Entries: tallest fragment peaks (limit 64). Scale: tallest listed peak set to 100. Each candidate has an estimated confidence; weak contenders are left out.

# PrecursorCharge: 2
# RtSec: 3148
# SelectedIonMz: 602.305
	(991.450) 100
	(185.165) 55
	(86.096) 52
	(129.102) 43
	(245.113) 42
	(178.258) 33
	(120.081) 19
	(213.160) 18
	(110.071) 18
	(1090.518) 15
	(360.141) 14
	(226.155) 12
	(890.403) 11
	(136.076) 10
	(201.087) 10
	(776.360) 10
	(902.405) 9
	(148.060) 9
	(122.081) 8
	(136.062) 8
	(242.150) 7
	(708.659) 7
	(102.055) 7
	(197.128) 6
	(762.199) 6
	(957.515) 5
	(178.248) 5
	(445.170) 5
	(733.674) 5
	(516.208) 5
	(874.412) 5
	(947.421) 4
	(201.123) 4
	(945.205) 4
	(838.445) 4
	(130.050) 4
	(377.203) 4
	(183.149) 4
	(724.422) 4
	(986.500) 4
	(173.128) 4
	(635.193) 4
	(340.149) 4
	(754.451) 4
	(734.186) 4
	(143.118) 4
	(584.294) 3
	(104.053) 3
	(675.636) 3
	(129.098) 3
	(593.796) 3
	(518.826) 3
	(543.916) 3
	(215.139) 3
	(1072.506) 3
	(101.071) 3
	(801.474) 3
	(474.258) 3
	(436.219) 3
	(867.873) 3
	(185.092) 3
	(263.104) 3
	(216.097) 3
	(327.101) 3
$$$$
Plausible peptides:
1. IVTNFLAGFEA with a sodium ion in place of a proton (+21.982 Da); the site is not settled (prob. 90%)
Protein: ATP synthase F(1) complex subunit alpha, mitochondrial (ATP5F1A, P25705) | Neutral mass: 1202.595 Da
Explained peaks:
991.450  y9
185.165  a2
86.096  imm. L/I
120.081  imm. F
213.160  b2
1090.518  y10
890.403  y8
776.360  y7
242.150  internal-LAG
445.170  y4
516.208  y5
201.123  internal-VT
173.128  internal-VT-CO
593.796  precursor-NH3^2+
1072.506  y10-H2O
216.097  internal-TN

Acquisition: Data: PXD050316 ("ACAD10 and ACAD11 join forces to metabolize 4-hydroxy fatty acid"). Species: Homo sapiens. Conditions of this sample: material: cell lysate affinity pull-down; extract: anti-HA pull-down. The protease used was Glu-C. Instrument and fragmentation method: Orbitrap Fusion Lumos, HCD.